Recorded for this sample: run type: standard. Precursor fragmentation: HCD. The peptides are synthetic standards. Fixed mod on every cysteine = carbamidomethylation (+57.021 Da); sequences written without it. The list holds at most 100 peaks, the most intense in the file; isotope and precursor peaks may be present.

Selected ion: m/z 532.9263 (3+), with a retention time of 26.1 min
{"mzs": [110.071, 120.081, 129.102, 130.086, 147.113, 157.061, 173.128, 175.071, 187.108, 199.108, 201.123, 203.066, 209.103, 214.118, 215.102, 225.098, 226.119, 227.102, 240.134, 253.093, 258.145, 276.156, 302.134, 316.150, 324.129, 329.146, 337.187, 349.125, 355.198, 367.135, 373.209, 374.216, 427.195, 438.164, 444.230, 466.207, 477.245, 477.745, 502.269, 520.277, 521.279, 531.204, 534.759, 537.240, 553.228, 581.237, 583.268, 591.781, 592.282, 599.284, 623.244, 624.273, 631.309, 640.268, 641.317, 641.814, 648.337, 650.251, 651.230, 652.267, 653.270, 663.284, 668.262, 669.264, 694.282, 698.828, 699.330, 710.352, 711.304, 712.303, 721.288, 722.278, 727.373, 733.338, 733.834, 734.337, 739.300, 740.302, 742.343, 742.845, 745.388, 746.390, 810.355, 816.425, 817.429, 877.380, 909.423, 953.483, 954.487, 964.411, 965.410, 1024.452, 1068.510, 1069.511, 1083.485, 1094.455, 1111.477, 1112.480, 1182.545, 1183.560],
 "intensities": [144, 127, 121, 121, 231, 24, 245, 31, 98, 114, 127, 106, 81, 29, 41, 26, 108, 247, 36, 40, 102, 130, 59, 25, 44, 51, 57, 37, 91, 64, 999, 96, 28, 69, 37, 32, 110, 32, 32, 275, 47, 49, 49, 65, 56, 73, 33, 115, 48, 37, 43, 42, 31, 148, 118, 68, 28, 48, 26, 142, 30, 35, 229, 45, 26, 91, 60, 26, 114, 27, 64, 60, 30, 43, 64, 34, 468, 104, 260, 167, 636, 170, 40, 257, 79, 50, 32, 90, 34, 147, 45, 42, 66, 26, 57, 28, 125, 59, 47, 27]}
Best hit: ISDVNDHAPQFPEK (99%)
Elemental formula: C70H105N19O24 | Calculated monoisotopic mass: 1595.7580 Da | Share of listed intensity explained: 71% | Backbone bonds with an ion: 13 of 13 | Neutral mass: 1595.757 Da | Residues whose order the peaks leave open: none
Annotation:
373.209	y3
745.388	y6
520.277	y4
742.343	y13^2
816.425	y7
227.102	internal-PE
173.128	a2
147.113	y1
746.390	y6+i
742.845	y13^2+i
110.071	imm H
276.156	y2
201.123	b2
120.081	imm F
129.102	y1-H2O
130.086	y1-NH3
641.317	y11^2
591.781	y10^2
199.108	internal-PE-CO
477.245	y8^2
226.119	internal-PQ
203.066	internal-SD
258.145	y2-H2O
187.108	y3^2
374.216	y3+i
698.828	y12^2
355.198	y3-H2O
953.483	y8
209.103	internal-HA
817.429	y7+i
641.814	y11^2+i
1068.510	y9
367.135	internal-NDH
733.834	y13-NH3^2
699.330	y12^2+i
302.134	internal-SDV
329.146	internal-DVN
534.759	y9^2
592.282	y10^2+i
521.279	y4+i
1182.545	y10
324.129	internal-DHA
733.338	y13-H2O^2
215.102	internal-DV
253.093	internal-DH
599.284	internal-PQFPE
954.487	y8+i
734.337	y13-NH3^2+i
583.268	y10-NH3^2
477.745	y8^2+i
466.207	internal-VNDH
502.269	y4-H2O
175.071	internal-SD-CO
631.309	y5-NH3
727.373	y6-H2O
214.118	internal-VN
648.337	y5
225.098	internal-DH-CO
1069.511	y9+i
316.150	b3